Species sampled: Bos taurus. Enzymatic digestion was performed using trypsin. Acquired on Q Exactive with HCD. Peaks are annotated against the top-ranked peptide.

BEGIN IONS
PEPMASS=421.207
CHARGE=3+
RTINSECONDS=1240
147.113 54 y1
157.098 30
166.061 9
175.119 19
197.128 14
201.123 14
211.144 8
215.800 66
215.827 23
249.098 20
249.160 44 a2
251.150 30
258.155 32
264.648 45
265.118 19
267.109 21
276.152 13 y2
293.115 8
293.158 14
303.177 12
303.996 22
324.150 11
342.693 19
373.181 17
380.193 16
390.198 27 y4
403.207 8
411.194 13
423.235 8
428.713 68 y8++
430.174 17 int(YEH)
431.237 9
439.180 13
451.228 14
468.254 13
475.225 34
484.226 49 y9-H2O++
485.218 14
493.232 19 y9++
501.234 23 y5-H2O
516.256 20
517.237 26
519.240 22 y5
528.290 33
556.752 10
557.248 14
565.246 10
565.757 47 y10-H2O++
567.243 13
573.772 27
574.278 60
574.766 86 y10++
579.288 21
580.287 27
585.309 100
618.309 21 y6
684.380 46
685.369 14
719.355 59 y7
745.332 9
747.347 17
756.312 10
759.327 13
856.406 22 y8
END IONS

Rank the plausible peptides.
LYEHTVEGGEK
P(correct): 0.99
Apparently also in the isolation window: GVVGPQGAR [z=2] - b2 157.098, y1 175.119, y3 303.177, y4 431.237, y5 528.290, y6 585.309, y7 684.380